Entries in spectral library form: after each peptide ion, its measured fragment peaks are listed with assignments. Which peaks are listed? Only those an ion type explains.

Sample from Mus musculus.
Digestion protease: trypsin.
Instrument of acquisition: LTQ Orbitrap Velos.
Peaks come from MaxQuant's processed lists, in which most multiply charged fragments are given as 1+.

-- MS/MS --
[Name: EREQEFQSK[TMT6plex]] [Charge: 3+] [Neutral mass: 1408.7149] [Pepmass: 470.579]
#m/e,Intensity,ion
101.072,12,imm(Q)
102.056,13,a1
120.082,100,imm(F)
230.172,11,cleaved tag
232.161,8,y2^2
287.182,9,y3-18^2
336.655,8,b5^2
376.279,21,y1
463.312,99,y2
543.258,21,b4
573.359,9,y3-18
574.344,29,y3-17
591.372,39,y3
644.307,14,a5
672.302,80,b5
819.366,19,b6
Probability: 0.99

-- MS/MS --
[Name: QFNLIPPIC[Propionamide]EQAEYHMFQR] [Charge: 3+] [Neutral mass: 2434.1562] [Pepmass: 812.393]
#m/e,Intensity,ion
101.071,4,a1
110.072,2,imm(H)
120.081,3,imm(F)
136.076,2,imm(Y)
175.119,4,y1
183.150,5,internal-IP-28
195.112,2,internal-PP
200.140,4,internal-NL-28
211.146,3,internal-IP
228.135,6,internal-NL
248.140,9,a2
258.123,3,b2-18
259.108,5,b2-17
262.119,5,internal-FN
276.135,12,b2
303.177,2,y2
308.199,4,internal-IPP
341.220,2,internal-NLI
372.167,6,b3-18
373.151,27,b3-17
375.204,3,internal-FNL
385.193,1,internal-PIC[Propionamide]
390.178,14,b3
450.250,4,y3
475.268,3,a4
482.245,3,internal-PPIC[Propionamide]
486.235,6,b4-17
503.263,14,b4
581.286,5,y4
598.338,7,b5-18
611.284,3,internal-PPIC[Propionamide]E
616.344,2,b5
718.345,6,y5
739.345,2,internal-PPIC[Propionamide]EQ
881.401,8,y6
1010.454,6,y7
1081.494,9,y8
1209.545,5,y9
1338.596,7,y10
1512.639,19,y11
1625.725,4,y12
1722.781,15,y13
1802.807,6,y14-17
1819.830,100,y14
Probability: 0.99

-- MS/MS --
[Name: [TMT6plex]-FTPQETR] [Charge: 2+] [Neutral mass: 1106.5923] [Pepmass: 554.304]
#m/e,Intensity,ion
102.056,5,imm(E)
112.087,4,imm(R-17)
158.093,10,y1-17
175.120,41,y1
230.172,40,cleaved tag
259.142,9,y2-17
276.168,52,y2
349.243,8,a1
377.241,20,b1
450.297,4,a2
478.289,44,b2
545.306,4,precursor-18^2
613.294,11,y5-17
630.325,16,y5
675.406,4,a4
703.402,18,b4
731.373,8,y6
832.449,21,b5
1107.605,100,precursor
Probability: 0.95

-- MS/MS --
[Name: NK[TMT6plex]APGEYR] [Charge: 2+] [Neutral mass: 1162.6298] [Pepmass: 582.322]
#m/e,Intensity,ion
112.087,7,imm(R-17)
136.076,27,imm(Y)
155.082,9,internal-PG
158.093,16,y1-17
175.119,54,y1
230.171,35,cleaved tag
284.125,23,internal-PGE
321.156,20,y2-17
338.183,83,y2
444.311,5,a2
447.185,9,internal-PGEY
472.309,58,b2
515.354,9,a3
524.244,4,y4
543.346,54,b3
604.275,30,y5-17
621.299,33,y5
675.312,12,y6-17
692.338,20,y6
697.421,7,b5
798.472,14,a6
826.468,27,b6
1163.641,100,precursor
Probability: 0.99